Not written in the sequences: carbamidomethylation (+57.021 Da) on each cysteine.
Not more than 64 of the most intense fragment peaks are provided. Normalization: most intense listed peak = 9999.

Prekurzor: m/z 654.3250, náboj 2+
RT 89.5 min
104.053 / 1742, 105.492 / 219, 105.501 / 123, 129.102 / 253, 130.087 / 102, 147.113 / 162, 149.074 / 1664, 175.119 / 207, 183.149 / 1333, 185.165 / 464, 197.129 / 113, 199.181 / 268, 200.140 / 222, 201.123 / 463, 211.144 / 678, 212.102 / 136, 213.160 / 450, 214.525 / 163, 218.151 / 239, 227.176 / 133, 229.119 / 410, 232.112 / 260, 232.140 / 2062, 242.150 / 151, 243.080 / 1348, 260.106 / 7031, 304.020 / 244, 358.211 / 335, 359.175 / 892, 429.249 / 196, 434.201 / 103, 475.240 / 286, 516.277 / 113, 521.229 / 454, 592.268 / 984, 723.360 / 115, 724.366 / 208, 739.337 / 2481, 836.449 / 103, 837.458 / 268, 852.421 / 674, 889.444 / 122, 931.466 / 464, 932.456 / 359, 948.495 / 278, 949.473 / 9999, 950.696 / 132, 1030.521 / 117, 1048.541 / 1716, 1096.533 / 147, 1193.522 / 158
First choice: MQVPIFASSDGR
Confidence: 99%
Modified residues: none | Chemical formula: C56H90N16O18S | Calculated mass: 1306.6340 Da | Mass error: +1.1 ppm | Bonds covered: 9 of 11 | Neutral mass: 1306.635 Da | Order not shown by the fragments: M1-Q2, S9-D10
Identified fragments: y1 = 175.119, y2 = 232.140, y4 = 434.201, y5 = 521.229, y6 = 592.268, y7 = 739.337, y8 = 852.421, y9 = 949.473, y9 2+ = 475.240, y10 = 1048.541, b2 = 260.106, b3 = 359.175, y9-H2O = 931.466, y9-NH3 = 932.456, b2-NH3 = 243.080, a2 = 232.112, internal PI-CO = 183.149, internal VP = 197.129, internal PI = 211.144, internal PIF = 358.211, internal PIFA = 429.249, internal PIFAS = 516.277, imm M = 104.053

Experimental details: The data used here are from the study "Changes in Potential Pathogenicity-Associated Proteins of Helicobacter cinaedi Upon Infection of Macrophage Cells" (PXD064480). Source organism: Helicobacter cinaedi CCUG 18818 = ATCC BAA-847. The sample: strain: ATCC BAA-847. The proteins underwent trypsin digestion. Acquired on Q Exactive HF.